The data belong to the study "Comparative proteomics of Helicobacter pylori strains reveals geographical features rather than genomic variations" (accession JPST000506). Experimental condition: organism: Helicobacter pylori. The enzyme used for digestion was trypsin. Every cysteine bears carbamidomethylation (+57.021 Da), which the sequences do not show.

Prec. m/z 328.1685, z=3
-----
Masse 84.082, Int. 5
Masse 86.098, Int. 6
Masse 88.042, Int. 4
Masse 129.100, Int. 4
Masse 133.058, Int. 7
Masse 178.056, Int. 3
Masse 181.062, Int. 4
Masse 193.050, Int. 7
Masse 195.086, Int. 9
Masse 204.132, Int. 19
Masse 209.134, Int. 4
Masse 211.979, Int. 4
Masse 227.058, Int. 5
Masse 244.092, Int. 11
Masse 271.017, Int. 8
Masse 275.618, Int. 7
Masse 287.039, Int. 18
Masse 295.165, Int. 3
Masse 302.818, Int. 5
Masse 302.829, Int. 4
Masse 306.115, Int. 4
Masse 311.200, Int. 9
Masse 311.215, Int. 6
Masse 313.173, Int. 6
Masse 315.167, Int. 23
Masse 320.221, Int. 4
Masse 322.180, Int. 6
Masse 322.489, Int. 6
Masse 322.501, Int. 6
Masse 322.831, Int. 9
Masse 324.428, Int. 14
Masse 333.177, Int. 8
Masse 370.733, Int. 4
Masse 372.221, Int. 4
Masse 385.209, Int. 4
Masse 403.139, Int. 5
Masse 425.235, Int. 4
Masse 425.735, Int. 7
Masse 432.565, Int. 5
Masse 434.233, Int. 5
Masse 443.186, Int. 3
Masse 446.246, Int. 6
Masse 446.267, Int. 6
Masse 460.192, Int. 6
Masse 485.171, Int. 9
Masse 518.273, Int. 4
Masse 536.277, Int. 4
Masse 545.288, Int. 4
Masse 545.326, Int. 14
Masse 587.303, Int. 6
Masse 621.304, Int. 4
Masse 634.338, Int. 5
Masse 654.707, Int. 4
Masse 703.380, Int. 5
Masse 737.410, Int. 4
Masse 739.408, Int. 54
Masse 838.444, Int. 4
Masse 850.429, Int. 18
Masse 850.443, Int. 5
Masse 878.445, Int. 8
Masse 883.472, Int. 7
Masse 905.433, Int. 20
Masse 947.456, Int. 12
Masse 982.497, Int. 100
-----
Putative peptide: DQGHVLEGK
Conf.: 0.99
Competing matches: none
Monoisotopic mass: 981.4880 Da; Precursor error: -4.4 ppm; Backbone bonds with an ion: 6 of 8; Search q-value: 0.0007; Measured neutral mass: 981.484 Da; Order not shown by the fragments: G3-H4, G8-K9
Assignments: 84.08 (Imm-K-NH3); 86.10 (Imm-L/I); 129.10 (y1-H2O); 204.13 (y2); 244.09 (b2); 315.17 (y3-H2O); 322.49 (p-NH3^3+); 333.18 (y3); 425.24 (y8-H2O^2+); 434.23 (y8^2+); 446.27 (y4); 545.33 (y5); 739.41 (y7); 850.44 (y8-NH3); 982.50 (p)